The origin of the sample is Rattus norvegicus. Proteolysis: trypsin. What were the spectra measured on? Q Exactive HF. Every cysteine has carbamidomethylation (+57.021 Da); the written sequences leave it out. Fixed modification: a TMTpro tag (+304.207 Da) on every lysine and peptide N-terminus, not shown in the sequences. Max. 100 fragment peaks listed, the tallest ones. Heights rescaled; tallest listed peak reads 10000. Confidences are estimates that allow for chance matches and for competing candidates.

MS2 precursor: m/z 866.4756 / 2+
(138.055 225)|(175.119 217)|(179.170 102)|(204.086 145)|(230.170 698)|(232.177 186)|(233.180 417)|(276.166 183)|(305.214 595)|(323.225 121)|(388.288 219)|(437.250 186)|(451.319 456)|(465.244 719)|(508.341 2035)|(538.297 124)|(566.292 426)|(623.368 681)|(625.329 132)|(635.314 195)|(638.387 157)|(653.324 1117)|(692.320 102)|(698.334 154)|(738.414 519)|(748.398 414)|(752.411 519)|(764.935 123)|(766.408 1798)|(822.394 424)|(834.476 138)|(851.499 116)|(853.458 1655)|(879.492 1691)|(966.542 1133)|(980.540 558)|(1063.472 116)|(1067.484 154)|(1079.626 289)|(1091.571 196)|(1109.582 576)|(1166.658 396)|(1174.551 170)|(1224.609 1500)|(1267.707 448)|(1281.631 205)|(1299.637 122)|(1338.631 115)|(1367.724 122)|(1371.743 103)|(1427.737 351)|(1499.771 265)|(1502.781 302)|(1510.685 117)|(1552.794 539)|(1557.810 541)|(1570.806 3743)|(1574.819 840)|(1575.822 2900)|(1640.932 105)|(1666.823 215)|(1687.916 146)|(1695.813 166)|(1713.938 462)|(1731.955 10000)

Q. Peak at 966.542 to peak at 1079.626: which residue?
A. Measured gap 113.084 versus residue mass 113.084: a match to leucine or isoleucine (L/I).

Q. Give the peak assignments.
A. 451.319 -> y(1); 508.341 -> y(2); 623.368 -> y(3); 752.411 -> y(4); 853.458 -> y(5); 966.542 -> y(6); 1079.626 -> y(7); 1166.658 -> y(8); 1267.707 -> y(9); 465.244 -> b(1); 566.292 -> b(2); 653.324 -> b(3); 766.408 -> b(4); 879.492 -> b(5); 980.540 -> b(6); 1109.582 -> b(7); 1224.609 -> b(8); 1281.631 -> b(9); 635.314 -> b(3)-H2O; 748.398 -> b(4)-H2O; 1091.571 -> b(7)-H2O; 437.250 -> a(1); 538.297 -> a(2); 625.329 -> a(3); 738.414 -> a(4); 851.499 -> a(5); 305.214 -> cleaved tag

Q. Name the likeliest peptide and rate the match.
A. CTSIITEDGK (high)

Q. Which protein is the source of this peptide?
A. Acid ceramidase (Asah1, Q6P7S1), residues 142 to 151.

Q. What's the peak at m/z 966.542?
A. The identity of the m/z 966.542 peak is y(6): the last 6 residues (ITEDGK), charge 1+.

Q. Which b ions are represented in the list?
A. b1, b2, b3, b4, b5, b6, b7, b8 and b9.